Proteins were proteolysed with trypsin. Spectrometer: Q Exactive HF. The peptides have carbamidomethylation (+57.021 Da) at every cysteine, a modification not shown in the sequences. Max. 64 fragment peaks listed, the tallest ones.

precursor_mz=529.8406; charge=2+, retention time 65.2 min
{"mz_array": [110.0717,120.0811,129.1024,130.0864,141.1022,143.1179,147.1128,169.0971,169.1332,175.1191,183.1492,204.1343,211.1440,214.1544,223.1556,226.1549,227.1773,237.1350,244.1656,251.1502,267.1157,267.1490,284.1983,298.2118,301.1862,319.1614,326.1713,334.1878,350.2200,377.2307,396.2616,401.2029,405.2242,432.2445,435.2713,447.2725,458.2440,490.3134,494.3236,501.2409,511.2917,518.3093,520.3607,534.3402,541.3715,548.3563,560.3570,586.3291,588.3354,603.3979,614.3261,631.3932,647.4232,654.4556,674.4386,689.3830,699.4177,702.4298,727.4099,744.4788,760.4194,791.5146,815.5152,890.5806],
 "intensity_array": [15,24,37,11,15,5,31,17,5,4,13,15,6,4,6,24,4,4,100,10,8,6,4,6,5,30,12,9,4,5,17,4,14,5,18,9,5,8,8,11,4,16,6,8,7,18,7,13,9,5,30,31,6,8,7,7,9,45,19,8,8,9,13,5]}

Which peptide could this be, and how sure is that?
1. APVHILAIPK (0.99)

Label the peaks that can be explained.
y2 244.1656, b7 702.4298, y1-H2O 129.1024, b6 631.3932, y1 147.1128, y2-H2O 226.1549, int HILA 435.2713, b2 169.0971, y7++ 396.2616, b5 518.3093, a2 141.1022, imm(H) 110.0717, b4 405.2242, int IP-CO 183.1492, b8 815.5152, y1-NH3 130.0864, int HI 251.1502, y7 791.5146, int PVH 334.1878, int PVHI 447.2725, y6 654.4556, a5 490.3134, y9++ 494.3236, y5 541.3715, int PVHIL 560.3570, a7 674.4386, int ILA 298.2118, int HI-CO 223.1556, int IP 211.1440, a4 377.2307, a6 603.3979, y8 890.5806, int VH 237.1350, int VHI 350.2200, int IL 227.1773

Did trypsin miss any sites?
Count: 0.

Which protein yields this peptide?
Histidine triad nucleotide-binding protein (HCBAA847_1170, A0AAI8MNZ0), residues 36 to 45 (other genes whose proteins hold it: 1).

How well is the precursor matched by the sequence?
Error +1.7 ppm vs. calculated m/z 529.8397.